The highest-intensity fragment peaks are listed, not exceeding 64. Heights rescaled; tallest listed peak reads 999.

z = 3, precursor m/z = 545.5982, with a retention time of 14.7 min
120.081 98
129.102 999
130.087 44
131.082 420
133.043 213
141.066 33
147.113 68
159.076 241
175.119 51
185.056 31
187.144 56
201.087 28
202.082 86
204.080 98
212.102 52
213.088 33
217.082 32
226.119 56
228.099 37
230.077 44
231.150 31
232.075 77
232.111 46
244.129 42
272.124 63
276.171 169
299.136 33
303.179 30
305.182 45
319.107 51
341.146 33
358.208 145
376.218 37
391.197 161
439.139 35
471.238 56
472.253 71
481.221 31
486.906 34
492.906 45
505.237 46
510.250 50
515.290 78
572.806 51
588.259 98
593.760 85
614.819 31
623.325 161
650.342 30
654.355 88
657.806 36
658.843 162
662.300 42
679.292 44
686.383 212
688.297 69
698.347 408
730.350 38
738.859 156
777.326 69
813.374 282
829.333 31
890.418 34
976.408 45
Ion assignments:
y1-H2O: 129.102
y1-NH3: 130.087
a2: 131.082
C(cam) immonium: 133.043
b2-H2O: 141.066
y1: 147.113
b2: 159.076
y3: 305.182
b3: 319.107
y4-H2O: 358.208
y4: 376.218
y14(3+): 492.906
y10(2+): 515.290
y11(2+): 572.806
y12(2+): 623.325
y13(2+): 658.843
y7: 686.383
y14-NH3(2+): 730.350
y14(2+): 738.859
Top hit: SAC(cam)ATDTNKPNVAGTK
Match probability: 0.99
Elemental formula: C65H111N21O26S
Explained intensity: 51%
Bonds covered: 9 of 15
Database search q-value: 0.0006
Protein match: VSP (GL50803_00103992, A8B5B4)
Protein positions: 287-302

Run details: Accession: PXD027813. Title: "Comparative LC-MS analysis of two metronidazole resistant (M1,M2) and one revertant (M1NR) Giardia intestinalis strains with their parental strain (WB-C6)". organism=Giardia lamblia ATCC 50803. Experimental condition: material: trophozoite cells; medium: TYI-S-33; strain: WB-C6; genotype: parental, metronidazole sensitive. Protease: trypsin. Fragmentation was carried out by HCD, with Q Exactive Plus as the instrument.